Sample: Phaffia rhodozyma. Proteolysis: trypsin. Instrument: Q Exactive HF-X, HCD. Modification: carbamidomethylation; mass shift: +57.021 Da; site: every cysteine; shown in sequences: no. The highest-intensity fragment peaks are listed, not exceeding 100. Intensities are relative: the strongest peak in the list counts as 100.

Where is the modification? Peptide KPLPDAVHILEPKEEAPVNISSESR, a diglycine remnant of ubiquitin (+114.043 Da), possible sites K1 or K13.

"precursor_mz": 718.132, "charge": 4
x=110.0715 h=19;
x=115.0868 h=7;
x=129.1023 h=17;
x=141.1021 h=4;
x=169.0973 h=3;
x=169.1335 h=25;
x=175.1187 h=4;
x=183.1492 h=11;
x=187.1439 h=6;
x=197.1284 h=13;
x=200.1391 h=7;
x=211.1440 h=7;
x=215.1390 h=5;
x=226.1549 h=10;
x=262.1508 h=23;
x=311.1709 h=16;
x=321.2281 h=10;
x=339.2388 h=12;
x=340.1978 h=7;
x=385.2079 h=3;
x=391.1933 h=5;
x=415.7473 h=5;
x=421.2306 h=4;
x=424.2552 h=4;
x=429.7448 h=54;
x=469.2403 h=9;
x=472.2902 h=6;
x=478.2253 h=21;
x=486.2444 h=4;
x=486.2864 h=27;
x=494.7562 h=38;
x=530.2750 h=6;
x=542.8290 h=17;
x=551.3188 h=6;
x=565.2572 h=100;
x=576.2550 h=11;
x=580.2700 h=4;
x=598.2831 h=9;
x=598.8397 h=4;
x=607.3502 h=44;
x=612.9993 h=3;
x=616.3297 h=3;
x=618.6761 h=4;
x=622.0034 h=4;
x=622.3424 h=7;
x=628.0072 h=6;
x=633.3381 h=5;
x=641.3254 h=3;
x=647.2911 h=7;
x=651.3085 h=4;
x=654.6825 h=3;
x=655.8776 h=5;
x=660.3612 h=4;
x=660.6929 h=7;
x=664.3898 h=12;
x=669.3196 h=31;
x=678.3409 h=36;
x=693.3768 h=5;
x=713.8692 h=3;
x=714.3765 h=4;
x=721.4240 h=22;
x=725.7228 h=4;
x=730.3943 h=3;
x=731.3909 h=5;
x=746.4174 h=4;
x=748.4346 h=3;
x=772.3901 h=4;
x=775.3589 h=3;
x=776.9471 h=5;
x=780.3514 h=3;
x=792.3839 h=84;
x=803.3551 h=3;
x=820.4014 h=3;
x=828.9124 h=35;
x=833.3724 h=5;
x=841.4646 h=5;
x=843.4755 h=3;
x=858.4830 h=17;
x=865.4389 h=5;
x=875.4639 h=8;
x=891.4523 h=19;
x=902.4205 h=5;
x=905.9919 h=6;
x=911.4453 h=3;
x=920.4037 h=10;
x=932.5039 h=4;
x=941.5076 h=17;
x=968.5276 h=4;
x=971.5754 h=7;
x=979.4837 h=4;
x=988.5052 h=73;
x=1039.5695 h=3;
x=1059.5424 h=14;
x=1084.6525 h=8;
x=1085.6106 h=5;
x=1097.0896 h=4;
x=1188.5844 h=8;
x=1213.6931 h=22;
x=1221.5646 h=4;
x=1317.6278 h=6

The location is K13: KPLPDAVHILEPK(gg)EEAPVNISSESR. What is seen for b8^2 at 429.7448, b11^2 at 607.3502 and y14^2 at 828.9124 fits K13 and does not fit K1.

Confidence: 99%
Fragment assignments: {"565.2572": "y5", "792.3839": "y7", "988.5052": "y9", "429.7448": "b8^2", "607.3502": "b11^2", "494.7562": "y9^2", "678.3409": "y6", "828.9124": "y14^2", "669.3196": "int PK(gg)EEA", "486.2864": "b9^2", "169.1335": "int PV-CO", "262.1508": "y2", "1213.6931": "b11", "721.4240": "b7", "478.2253": "y4", "891.4523": "y8", "110.0715": "H immonium", "542.8290": "b10^2", "941.5076": "b16^2", "858.4830": "b8", "311.1709": "int PVN", "1059.5424": "y10", "197.1284": "int PV", "339.2388": "b3", "183.1492": "int PL-CO", "321.2281": "b3-H2O", "226.1549": "b2", "598.2831": "int EPK(gg)E", "469.2403": "int EPK(gg)", "1084.6525": "b10", "1188.5844": "y11", "660.6929": "b17^3 M+1", "211.1440": "int PL", "340.1978": "int PK(gg)", "971.5754": "b9", "530.2750": "y10^2", "1317.6278": "y12", "551.3188": "b5", "628.0072": "b16^3", "905.9919": "b15^2", "841.4646": "b14^2", "655.8776": "b12^2", "776.9471": "b13^2", "633.3381": "int PDAVHI", "731.3909": "b19^3", "693.3768": "b18^3", "391.1933": "y3", "932.5039": "b16-H2O^2", "175.1187": "y1", "598.8397": "b11-NH3^2", "660.3612": "b17^3", "421.2306": "b8-NH3^2", "141.1021": "int AP-CO", "486.2444": "y9-NH3^2", "424.2552": "int PVNI", "820.4014": "y14-NH3^2", "775.3589": "y7-NH3", "169.0973": "int AP", "1039.5695": "b18^2", "713.8692": "precursor-NH3^4"}